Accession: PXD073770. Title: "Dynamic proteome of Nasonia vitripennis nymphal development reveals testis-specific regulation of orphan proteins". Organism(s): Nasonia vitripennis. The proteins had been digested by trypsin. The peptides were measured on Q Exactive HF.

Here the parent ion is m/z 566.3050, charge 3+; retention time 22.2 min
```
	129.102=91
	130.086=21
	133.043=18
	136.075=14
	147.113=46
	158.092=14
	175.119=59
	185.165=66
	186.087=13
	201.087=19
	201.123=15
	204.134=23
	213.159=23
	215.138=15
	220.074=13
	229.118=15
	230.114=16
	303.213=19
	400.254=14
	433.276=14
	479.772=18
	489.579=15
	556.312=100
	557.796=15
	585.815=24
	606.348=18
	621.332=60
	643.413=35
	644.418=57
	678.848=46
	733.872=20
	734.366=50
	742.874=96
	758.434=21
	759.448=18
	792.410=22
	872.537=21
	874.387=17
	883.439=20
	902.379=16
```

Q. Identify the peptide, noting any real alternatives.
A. IVQDAPDEIRQEKR
Confidence: near certain, 99%

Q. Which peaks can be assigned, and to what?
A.
y1-NH3 158.092
y1 175.119
a2 185.165
b2 213.159
y2 303.213
y7++ 479.772
y9++ 585.815
y10++ 621.332
y11++ 678.848
y12-H2O++ 733.872
y12-NH3++ 734.366
y12++ 742.874
y13++ 792.410

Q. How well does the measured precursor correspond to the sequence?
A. From the calculated m/z, 566.3041, an error of +1.6 ppm follows.